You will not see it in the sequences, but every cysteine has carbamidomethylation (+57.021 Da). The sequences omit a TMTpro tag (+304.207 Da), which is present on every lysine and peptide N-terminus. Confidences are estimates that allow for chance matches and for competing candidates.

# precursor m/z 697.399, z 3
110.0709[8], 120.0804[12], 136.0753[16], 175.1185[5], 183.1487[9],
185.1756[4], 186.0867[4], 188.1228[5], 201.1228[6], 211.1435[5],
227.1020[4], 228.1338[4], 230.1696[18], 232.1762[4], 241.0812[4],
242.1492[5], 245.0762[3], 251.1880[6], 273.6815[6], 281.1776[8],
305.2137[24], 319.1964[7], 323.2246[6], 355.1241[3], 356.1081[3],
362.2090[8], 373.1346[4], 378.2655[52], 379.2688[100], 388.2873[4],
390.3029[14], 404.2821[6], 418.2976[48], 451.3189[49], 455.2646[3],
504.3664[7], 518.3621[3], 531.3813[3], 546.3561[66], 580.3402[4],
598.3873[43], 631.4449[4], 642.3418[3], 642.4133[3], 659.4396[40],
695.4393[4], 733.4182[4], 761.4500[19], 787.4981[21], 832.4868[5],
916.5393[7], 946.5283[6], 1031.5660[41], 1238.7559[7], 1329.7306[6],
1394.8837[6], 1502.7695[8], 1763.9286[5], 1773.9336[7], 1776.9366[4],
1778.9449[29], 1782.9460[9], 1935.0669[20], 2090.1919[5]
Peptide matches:
* IQLQEDINAYFK - firm
Mods: only the fixed ones
Calculated mass: 2089.1705 Da
Matched intensity: 53%
Cleavages seen: 11 of 11
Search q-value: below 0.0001
Protein: Utrophin (Utrn, E9Q6R7)
Organism: Mus musculus
Stretches of unproven order: none
What each peak is: 451.3189 y1, 598.3873 y2, 761.4500 y3, 832.4868 y4, 946.5283 y5, 418.2976 b1, 546.3561 b2, 659.4396 b3, 787.4981 b4, 916.5393 b5, 1031.5660 b6, 1329.7306 b9, 642.4133 b3-17, 390.3029 a1, 518.3621 a2, 631.4449 a3, 186.0867 NA internal, 228.1338 IN internal, 242.1492 QL internal, 245.0762 ED internal, 355.1241 QED-18 internal, 373.1346 QED internal, 120.0804 imm F, 136.0753 imm Y, 305.2137 cleaved tag

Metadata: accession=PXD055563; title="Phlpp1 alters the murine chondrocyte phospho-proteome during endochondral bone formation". Biological source: Mus musculus. Experimental condition: material: chondrocytes; extract: total protein (unenriched); fraction: 09. Digested with trypsin. Measurements were performed with Orbitrap Fusion Lumos as the instrument.